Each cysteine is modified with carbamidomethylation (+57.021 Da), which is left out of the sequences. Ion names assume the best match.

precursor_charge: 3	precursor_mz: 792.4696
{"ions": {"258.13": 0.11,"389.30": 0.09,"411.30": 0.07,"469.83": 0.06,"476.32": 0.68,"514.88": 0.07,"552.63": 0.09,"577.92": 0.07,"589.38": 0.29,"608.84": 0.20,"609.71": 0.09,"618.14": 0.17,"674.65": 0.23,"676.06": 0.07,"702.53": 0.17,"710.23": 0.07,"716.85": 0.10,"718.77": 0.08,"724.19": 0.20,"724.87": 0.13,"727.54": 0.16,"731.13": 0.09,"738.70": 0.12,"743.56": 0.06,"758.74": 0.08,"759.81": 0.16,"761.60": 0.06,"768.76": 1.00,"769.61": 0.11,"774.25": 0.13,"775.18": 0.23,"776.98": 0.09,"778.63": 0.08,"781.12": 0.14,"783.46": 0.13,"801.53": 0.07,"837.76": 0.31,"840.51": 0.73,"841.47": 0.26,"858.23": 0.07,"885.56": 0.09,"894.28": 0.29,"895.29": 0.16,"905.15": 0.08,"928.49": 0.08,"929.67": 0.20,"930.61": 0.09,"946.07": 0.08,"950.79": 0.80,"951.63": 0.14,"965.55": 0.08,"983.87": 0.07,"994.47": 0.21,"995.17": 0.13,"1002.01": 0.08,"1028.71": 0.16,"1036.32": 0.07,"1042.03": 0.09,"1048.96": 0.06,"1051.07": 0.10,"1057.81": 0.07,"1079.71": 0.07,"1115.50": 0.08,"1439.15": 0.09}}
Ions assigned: 389.30 y3 | 476.32 y4 | 589.38 y5 | 702.53 y6 | 801.53 y7 | 929.67 y8 | 1028.71 y9 | 514.88 y9^2 | 768.76 y14^2 | 727.54 b7 | 840.51 b8 | 618.14 b12^2 | 674.65 b13^2 | 724.19 b14^2 | 837.76 b16^2 | 894.28 b17^2 | 950.79 b18^2 | 994.47 b19^2 | 1051.07 b20^2 | 1115.50 b21^2 | 258.13 y2-H2O | 841.47 b8 13C | 930.61 y8 13C
Top candidate: AREVGDVLPPSLLVQVLLSIEK [0.99]
Theoretical neutral mass: 2374.3835 Da; Intensity explained: 62%; Cleavages seen: 12 of 21; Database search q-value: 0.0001; Precursor neutral mass: 2374.387 Da

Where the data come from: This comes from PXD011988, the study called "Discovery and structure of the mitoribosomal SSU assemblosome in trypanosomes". Taxonomy: Trypanosoma brucei brucei TREU927. Recorded for this sample: strain: TREU927; material: affinity-purified mitoribosomal small subunit assembly intermediate. For digestion, trypsin was used. Acquisition was done on LTQ Orbitrap Elite. Fragments were measured at unit resolution, so match them within 0.5 m/z.